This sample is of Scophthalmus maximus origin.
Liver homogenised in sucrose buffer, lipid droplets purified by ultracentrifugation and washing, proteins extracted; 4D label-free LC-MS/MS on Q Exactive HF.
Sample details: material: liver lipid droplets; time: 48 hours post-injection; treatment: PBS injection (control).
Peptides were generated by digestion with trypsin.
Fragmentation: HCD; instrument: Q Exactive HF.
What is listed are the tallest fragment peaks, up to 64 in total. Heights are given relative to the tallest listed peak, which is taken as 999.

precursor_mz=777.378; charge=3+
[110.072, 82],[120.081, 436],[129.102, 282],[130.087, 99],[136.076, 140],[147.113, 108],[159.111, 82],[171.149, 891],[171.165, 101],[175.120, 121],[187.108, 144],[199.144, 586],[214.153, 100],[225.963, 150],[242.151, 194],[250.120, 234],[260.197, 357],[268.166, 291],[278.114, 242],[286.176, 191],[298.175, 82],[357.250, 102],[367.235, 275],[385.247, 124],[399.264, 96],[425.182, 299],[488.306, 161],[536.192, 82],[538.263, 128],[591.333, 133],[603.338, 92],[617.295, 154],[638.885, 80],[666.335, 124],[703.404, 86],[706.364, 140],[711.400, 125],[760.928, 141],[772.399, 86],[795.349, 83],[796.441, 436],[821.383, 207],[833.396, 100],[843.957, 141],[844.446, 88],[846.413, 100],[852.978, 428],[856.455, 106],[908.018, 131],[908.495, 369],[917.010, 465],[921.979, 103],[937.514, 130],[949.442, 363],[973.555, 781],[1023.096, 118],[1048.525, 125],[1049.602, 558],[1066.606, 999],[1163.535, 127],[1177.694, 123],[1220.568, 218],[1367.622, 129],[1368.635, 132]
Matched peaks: 120.081: immonium F, 136.076: immonium Y, 175.120: y1, 250.120: a2, 268.166: TIA-H2O internal, 278.114: b2, 286.176: TIA internal, 298.175: PTV internal, 425.182: b3, 538.263: b4, 591.333: y5, 617.295: PTVFGD internal, 666.335: b5, 706.364: y6, 821.383: y7, 846.413: b7-H2O, 949.442: y8, 1048.525: y9, 1163.535: y10, 1220.568: y11, 1367.622: y12, 1368.635: y12 isotope
Top candidate: (cam)-GYFIQPTVFGDVQDDMTIAR
P(correct): 0.70